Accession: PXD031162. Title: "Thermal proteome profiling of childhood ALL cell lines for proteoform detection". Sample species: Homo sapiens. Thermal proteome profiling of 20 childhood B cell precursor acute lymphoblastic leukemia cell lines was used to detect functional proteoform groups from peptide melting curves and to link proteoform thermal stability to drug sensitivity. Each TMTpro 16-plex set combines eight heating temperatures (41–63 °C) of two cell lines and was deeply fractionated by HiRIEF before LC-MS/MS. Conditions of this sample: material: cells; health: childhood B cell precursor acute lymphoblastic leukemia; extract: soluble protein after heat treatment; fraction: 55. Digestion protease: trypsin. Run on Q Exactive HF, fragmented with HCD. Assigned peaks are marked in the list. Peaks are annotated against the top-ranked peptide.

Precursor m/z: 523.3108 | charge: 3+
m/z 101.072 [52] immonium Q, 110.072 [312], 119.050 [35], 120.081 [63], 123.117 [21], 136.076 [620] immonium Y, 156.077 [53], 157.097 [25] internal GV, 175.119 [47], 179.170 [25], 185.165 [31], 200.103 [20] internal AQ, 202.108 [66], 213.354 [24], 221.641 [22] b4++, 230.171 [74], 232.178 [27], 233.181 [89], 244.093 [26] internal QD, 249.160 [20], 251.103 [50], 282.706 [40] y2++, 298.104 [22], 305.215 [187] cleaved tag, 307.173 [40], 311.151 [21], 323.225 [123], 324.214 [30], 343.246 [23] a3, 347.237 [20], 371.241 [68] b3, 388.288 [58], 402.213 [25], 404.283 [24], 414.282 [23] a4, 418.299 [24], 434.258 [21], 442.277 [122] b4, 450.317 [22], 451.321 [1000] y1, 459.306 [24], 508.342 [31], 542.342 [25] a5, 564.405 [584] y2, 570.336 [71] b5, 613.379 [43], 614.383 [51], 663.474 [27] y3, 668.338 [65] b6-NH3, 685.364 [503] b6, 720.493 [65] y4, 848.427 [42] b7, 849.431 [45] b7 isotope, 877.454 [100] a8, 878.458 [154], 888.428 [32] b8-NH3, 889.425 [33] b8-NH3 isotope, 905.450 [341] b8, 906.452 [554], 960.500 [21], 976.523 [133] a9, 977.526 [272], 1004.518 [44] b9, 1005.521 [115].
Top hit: RTIAQDYGVLK[+304.2071] [high, 99%]
Modifications: a TMTpro tag on K11 | Elemental formula: C64[13C]7H119N17[15N]2O20 | Mass error: +3.3 ppm | Explained intensity: 62% | Bond coverage: 8 of 10 | Taxon: Homo sapiens | Neutral mass: 1566.911 Da | Residues the ladder does not order: R1-I3